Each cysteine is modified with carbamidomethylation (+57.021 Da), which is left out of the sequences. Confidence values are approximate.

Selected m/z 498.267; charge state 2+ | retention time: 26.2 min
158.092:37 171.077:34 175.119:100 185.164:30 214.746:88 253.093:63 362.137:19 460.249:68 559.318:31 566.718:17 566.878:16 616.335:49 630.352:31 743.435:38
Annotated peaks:
| m/z | ion |
|---|---|
| 175.119 | y1 |
| 559.318 | y5 |
| 630.352 | y6 |
| 743.435 | y7 |
| 253.093 | b2 |
| 158.092 | y1-NH3 |
Proposed sequence: DHLAAELAR
Match probability: 99%
Mods: none
Formula: C42H70N14O14
Monoisotopic mass: 994.5196 Da
Matched intensity: 48%
Cleavages seen: 4 of 8
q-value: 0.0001
Source protein: Uncharacterized protein Rv3788 (Rv3788, P9WKW7)
Position in protein: 16-24
Neutral mass: 994.519 Da

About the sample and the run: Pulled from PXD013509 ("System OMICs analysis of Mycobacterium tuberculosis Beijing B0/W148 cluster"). Sample from Mycobacterium tuberculosis. Recorded for this sample: material: cells; medium: Middlebrook 7H9 with OADC; extract: whole-cell lysate, in-gel trypsin digest. The protease used was trypsin. The spectra were recorded on Q Exactive.